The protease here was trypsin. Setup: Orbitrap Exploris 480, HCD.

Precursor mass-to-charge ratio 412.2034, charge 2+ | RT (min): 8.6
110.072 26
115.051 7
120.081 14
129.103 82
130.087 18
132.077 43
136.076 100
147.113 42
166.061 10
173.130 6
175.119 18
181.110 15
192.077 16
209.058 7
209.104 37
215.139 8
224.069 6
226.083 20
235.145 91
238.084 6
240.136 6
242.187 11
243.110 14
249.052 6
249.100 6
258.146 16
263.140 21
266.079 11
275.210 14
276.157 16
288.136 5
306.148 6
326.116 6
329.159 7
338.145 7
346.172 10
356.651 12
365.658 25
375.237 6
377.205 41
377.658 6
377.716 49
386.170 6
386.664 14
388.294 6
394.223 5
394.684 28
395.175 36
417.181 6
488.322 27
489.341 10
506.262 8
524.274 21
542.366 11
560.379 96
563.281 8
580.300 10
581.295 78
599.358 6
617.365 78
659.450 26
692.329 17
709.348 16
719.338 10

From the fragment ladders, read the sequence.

The precursor ion at m/z 412.2034 carries charge 2+, so its neutral mass is 822.392 Da.

Beginning at water plus a proton (19.018), read the y ions from the C-terminus:
y1 147.113: +128.095 = K
y2 276.157: +129.044 = E
y3 377.205: +101.048 = T
y4 524.274: +147.069 = F
y5 581.295: +57.021 = G
y6 709.348: +128.053 = Q
Remainder from the last y ion to MH+: 114.05 = N

The matched peptide is NQGFTEK, calculated mass 822.387 Da.

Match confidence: 99%
Marked peaks:
147.113	y1
276.157	y2
377.205	y3
524.274	y4
581.295	y5
709.348	y6
243.110	b2
129.103	y1-H2O
130.087	y1-NH3
258.146	y2-H2O
506.262	y4-H2O
563.281	y5-H2O
692.329	y6-NH3
346.172	y6-H2O++
226.083	b2-NH3
288.136	int. GFT-H2O
306.148	int. GFT
120.081	imm F
Probable second peptide in the scan: YVATLKK (2+), giving b2 263.140, y2 275.210, y3 388.294, y4 489.341, y5 560.379, y6 659.450